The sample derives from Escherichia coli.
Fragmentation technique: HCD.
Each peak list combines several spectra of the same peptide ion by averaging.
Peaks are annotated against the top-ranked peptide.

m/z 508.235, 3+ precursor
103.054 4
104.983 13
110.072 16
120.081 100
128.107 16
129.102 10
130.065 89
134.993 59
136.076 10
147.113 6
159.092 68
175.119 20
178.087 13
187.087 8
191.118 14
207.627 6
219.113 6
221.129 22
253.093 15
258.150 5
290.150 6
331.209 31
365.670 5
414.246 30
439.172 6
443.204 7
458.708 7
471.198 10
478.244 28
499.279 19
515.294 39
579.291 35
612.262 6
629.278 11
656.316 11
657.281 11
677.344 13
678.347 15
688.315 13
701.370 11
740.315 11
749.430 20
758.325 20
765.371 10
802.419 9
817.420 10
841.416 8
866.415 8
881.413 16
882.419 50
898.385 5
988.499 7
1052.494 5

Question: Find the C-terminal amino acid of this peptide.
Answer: Arginine, symbol R.

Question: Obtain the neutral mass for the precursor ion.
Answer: Subtract 1.00728 from the m/z and multiply the result by 3: 1521.683 Da.

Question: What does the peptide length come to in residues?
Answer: Residues: 12.

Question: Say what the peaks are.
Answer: 175.119 is y1, 331.209 is y3, 478.244 is y4, 579.291 is y5, 290.150 is y5^2, 765.371 is y6, 866.415 is y7, 1052.494 is y8, 688.315 is y11^2, 219.113 is b2, 471.198 is b4, 657.281 is b5, 758.325 is b6, 414.246 is y4-CH4SO, 515.294 is y5-CH4SO, 258.150 is y5-CH4SO^2, 701.370 is y6-CH4SO, 802.419 is y7-CH4SO, 988.499 is y8-CH4SO, 656.316 is y11-CH4SO^2, 740.315 is b6-H2O, 191.118 is a2, 443.204 is a4, 629.278 is a5, 253.093 is internal DH, 439.172 is internal DHW, 110.072 is immonium H, 120.081 is immonium F, 159.092 is immonium W

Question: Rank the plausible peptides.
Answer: FADHWTWTM(+15.99)GVR (99%)